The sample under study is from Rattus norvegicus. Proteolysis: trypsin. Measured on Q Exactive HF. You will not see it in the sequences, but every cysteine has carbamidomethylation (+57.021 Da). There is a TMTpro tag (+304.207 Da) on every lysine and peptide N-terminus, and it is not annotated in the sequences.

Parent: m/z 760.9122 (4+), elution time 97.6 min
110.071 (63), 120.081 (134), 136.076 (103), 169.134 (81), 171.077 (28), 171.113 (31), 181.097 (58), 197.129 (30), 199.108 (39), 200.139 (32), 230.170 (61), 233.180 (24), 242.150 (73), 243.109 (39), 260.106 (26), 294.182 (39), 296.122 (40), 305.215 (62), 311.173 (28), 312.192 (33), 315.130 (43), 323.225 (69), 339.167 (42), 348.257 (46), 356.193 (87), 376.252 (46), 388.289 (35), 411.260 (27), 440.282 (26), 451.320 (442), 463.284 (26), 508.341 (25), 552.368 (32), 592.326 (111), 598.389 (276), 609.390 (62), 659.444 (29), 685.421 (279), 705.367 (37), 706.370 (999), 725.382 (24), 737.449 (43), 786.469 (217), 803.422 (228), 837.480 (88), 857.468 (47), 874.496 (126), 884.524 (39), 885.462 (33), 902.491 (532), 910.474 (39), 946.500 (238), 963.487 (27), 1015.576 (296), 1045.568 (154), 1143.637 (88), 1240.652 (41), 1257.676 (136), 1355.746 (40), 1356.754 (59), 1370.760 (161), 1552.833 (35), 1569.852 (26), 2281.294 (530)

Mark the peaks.
m/z 451.32: y1 +K
m/z 598.39: y2 +F
m/z 685.42: y3 +S
m/z 786.47: y4 +T
m/z 946.50: y5 +C
m/z 1045.57: y6 +V
m/z 1356.75: y9 +PTI
m/z 376.25: b1 +A
m/z 463.28: b2 +S
m/z 592.33: b3 +E
m/z 706.37: b4 +N
m/z 803.42: b5 +P
m/z 902.49: b6 +V
m/z 1015.58: b7 +L
m/z 1143.64: b8 +Q
m/z 1257.68: b9 +N
m/z 1370.76: b10 +I
m/z 1569.85: b12 +QA
m/z 885.46: b6-17
m/z 1240.65: b9-17
m/z 1552.83: b12-17
m/z 348.26: a1
m/z 874.50: a6
m/z 169.13: int(PV-28)
m/z 171.11: int(PT-28)
m/z 181.10: int(PT-18)
m/z 197.13: int(PV)
m/z 199.11: int(PT)
m/z 242.15: int(LQ)
m/z 243.11: int(QN)
m/z 260.11: int(VC)
m/z 294.18: int(PTI-18)
m/z 311.17: int(NPV)
m/z 312.19: int(PTI)
m/z 315.13: int(QAD)
m/z 356.19: int(LQN)
m/z 411.26: int(PTIV)
m/z 120.08: F immonium
m/z 305.22: cleaved tag

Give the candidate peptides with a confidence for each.
* ASENPVLQNIQADPTIVCTSFK, high

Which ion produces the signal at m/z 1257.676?
m/z 1257.676 corresponds to b9, i.e. the first 9 residues (ASENPVLQN), charge 1+.